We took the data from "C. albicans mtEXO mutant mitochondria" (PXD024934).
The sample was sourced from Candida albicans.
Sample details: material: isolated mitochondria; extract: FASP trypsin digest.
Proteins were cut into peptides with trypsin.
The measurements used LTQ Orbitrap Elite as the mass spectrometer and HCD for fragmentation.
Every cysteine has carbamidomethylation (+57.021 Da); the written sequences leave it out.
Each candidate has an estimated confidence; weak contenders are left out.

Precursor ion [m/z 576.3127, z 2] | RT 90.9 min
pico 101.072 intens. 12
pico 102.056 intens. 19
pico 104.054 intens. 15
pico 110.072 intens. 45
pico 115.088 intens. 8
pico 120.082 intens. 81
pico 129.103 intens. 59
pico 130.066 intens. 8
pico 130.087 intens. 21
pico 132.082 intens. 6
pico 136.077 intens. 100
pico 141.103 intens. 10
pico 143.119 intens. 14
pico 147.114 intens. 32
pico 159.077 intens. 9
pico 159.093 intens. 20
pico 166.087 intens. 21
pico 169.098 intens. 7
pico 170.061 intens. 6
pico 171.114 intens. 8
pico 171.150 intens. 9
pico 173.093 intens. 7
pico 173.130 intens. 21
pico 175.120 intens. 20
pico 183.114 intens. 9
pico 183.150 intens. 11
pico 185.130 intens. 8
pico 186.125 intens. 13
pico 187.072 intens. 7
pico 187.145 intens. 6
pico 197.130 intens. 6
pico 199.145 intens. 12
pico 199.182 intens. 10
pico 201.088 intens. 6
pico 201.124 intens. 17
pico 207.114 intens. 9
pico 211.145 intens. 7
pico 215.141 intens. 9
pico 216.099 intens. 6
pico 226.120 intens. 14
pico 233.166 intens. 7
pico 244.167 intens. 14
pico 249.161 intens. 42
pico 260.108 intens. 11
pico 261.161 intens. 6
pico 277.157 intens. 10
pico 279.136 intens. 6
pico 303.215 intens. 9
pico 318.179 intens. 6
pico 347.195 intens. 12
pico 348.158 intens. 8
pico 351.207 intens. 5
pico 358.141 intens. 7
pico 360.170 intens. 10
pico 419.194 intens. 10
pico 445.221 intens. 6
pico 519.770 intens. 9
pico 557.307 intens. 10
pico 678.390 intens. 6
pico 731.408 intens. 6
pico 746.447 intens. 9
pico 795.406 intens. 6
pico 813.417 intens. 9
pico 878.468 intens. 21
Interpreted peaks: 101.07 imm Q | 102.06 imm E | 120.08 imm F | 129.10 y1-18 | 130.09 y1-17 | 136.08 imm Y | 147.11 y1 | 183.15 a2 | 211.15 b2 | 519.77 y8^2 | 795.41 y6-18 | 813.42 y6
Proposed peptide: LPQLFNYEK
Estimated confidence: almost certain
PTMs: none
Molecular formula: C55H82N12O15
Intensity explained: 38%
Backbone bonds with an ion: 4 of 8
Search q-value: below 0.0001
Source protein: UBX domain-containing protein (CAALFM_C406740CA, Q5A0W1)
Position in protein: 207-215
Taxon: Candida albicans
Residues the ladder does not order: L4-E8